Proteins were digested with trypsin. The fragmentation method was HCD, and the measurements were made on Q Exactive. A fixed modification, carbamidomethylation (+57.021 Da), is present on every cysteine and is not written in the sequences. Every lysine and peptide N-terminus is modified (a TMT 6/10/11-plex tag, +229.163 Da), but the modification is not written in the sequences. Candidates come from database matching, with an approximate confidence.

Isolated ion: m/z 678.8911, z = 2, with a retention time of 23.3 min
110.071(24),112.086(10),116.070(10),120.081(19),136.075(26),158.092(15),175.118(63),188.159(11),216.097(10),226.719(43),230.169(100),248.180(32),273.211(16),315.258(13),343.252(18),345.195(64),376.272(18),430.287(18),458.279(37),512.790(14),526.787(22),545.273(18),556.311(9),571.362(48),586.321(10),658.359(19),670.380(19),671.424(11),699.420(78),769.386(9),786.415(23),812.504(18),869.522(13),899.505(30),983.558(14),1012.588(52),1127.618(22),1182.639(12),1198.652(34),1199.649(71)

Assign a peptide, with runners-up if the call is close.
DLLQIGNQAR - 99%

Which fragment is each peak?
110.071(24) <none>,112.086(10) <immonium R-NH3>,116.070(10) <none>,120.081(19) <none>,136.075(26) <none>,158.092(15) <y1-NH3>,175.118(63) <y1>,188.159(11) <none>,216.097(10) <none>,226.719(43) <none>,230.169(100) <cleaved tag>,248.180(32) <none>,273.211(16) <none>,315.258(13) <none>,343.252(18) <none>,345.195(64) <b1>,376.272(18) <none>,430.287(18) <a2>,458.279(37) <b2>,512.790(14) <none>,526.787(22) <none>,545.273(18) <y5>,556.311(9) <none>,571.362(48) <b3>,586.321(10) <none>,658.359(19) <y6>,670.380(19) <parent-NH3^2>,671.424(11) <a4>,699.420(78) <b4>,769.386(9) <y7-NH3>,786.415(23) <y7>,812.504(18) <b5>,869.522(13) <b6>,899.505(30) <y8>,983.558(14) <b7>,1012.588(52) <y9>,1127.618(22) <none>,1182.639(12) <none>,1198.652(34) <none>,1199.649(71) <none>

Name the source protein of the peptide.
5-oxoprolinase 1 (OXP1, Q9FIZ7), residues 108 to 117 (other genes whose proteins hold it: 4).

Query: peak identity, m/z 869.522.
m/z 869.522, ion b6, the first 6 residues (DLLQIG), charge 1+.

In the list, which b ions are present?
b1, b2, b3, b4, b5, b6 and b7.

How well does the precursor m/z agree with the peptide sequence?
The theoretical value, m/z 678.8935, yields a relative error of -3.5 ppm.